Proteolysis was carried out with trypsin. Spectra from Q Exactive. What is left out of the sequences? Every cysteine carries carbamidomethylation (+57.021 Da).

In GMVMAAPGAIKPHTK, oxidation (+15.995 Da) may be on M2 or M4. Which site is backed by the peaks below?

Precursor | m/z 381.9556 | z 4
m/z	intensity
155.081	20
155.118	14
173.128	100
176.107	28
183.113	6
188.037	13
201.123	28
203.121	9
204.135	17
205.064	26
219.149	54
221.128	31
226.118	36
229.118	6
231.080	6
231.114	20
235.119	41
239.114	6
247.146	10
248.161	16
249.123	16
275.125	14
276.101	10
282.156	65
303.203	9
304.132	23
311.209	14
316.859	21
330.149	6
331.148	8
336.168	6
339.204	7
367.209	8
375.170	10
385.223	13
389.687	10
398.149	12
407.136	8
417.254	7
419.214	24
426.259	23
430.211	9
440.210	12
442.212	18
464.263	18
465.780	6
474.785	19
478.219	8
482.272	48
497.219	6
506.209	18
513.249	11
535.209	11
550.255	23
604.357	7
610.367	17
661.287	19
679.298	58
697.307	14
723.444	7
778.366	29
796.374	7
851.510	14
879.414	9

M2 carries the modification: GM(ox)VMAAPGAIKPHTK. b2 at 205.064 and b3 at 304.132 can be matched with the modification on M2, but not with it on M4.

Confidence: near certain, 99%
Ions assigned: 248.161 y2, 385.223 y3, 482.272 y4, 610.367 y5, 723.444 y6, 851.510 y8, 426.259 y8++, 474.785 y9++, 316.859 y9+++, 205.064 b2, 304.132 b3, 506.209 b5, 367.209 y3-H2O, 464.263 y4-H2O, 417.254 y8-H2O++, 465.780 y9-H2O++, 442.212 b5-CH4SO, 513.249 b6-CH4SO, 226.118 internal-APG, 336.168 internal-PHT, 339.204 internal-PGAI